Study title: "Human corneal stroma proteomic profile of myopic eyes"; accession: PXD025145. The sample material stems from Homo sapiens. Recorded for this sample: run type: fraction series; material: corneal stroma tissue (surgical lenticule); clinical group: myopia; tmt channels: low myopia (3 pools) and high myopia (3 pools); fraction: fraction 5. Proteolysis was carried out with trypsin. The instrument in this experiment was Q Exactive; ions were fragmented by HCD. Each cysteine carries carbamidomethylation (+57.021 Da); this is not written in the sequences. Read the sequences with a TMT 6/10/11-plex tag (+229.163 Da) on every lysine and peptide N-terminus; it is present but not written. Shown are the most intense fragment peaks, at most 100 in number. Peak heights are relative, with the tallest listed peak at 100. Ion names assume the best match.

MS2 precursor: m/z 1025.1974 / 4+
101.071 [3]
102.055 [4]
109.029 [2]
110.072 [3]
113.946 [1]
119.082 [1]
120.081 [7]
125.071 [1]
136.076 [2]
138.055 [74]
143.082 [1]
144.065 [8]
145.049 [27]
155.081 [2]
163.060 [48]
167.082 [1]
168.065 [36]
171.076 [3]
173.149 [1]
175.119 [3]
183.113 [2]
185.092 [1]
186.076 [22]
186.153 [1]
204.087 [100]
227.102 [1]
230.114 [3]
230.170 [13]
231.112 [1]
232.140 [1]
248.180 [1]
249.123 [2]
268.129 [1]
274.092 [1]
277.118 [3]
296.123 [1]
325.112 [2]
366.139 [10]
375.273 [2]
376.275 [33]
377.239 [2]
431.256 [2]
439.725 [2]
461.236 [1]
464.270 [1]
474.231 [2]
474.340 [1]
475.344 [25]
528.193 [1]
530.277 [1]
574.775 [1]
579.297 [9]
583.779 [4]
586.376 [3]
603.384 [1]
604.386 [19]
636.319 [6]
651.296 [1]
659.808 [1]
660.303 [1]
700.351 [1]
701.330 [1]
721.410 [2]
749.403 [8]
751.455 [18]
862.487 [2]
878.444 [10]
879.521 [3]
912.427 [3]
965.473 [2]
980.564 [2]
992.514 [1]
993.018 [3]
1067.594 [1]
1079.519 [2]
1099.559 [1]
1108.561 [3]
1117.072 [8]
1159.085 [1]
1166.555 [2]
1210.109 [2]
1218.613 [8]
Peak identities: 376.275 = y1 +K; 475.344 = y2 +V; 604.386 = y3 +E; 751.455 = y4 +F; 879.521 = y5 +Q; 980.564 = y6 +T; 1067.594 = y7 +S; 377.239 = b1 +F; 464.270 = b2 +S; 579.297 = b3 +D; 636.319 = b4 +G; 749.403 = b5 +L; 878.444 = b6 +E; 965.473 = b7 +S; 1079.519 = b8 +N; 1166.555 = b9 +S; 586.376 = y3-H2O; 862.487 = y5-NH3; 431.256 = y5-H2O²⁺; 721.410 = a5; 138.055 = HexNAc fragment oxonium; 144.065 = HexNAc fragment oxonium; 168.065 = HexNAc-2H2O oxonium; 186.076 = HexNAc-H2O oxonium; 204.087 = HexNAc oxonium; 366.139 = HexHexNAc oxonium; 528.193 = Hex2HexNAc oxonium; 1117.072 = Y0²⁺; 1218.613 = Y1²⁺; 230.114 = internal-TQ; 249.123 = internal-FE-CO; 277.118 = internal-FE; 101.071 = Q immonium; 102.055 = E immonium; 120.081 = F immonium; 230.170 = whole tag
Best match: FSDGLESN(HexNAc2Hex9)SSTQFEVK
Confidence: probable
Molecular formula: C162[13C]8H271N23[15N]2O89
Precursor mass error: -1.3 ppm
Intensity explained: 76%
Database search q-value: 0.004
Order not shown by the fragments: none